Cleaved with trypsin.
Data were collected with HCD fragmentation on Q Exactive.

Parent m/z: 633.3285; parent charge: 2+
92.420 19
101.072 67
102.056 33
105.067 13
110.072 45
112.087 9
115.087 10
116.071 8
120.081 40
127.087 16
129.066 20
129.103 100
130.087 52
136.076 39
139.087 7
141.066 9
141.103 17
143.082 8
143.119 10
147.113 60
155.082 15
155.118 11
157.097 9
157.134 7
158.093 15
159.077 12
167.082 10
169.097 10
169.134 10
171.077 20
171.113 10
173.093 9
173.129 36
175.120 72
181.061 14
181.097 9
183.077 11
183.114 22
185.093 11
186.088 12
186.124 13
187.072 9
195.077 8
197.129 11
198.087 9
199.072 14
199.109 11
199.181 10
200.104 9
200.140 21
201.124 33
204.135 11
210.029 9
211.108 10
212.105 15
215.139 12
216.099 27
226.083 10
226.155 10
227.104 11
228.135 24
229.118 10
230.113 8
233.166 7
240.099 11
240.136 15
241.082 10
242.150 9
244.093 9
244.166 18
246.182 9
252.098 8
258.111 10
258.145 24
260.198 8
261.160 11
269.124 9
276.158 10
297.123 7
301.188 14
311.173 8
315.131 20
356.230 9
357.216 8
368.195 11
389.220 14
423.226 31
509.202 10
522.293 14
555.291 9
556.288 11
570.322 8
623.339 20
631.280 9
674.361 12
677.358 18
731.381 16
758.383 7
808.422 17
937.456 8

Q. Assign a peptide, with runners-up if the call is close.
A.
1. ISQEGQTVFEK - confident

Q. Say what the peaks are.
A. {"y1": 147.113, "y2": 276.158, "y3": 423.226, "y4": 522.293, "y5": 623.339, "y7": 808.422, "y8": 937.456, "b2": 201.124, "y1-H2O": 129.103, "y1-NH3": 130.087, "y2-H2O": 258.145, "b2-H2O": 183.114, "b3-H2O": 311.173, "a2": 173.129, "a3": 301.188, "internal QEG-H2O": 297.123, "internal QEG": 315.131, "immonium Q": 101.072, "immonium E": 102.056, "immonium F": 120.081}

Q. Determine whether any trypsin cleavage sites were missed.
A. None.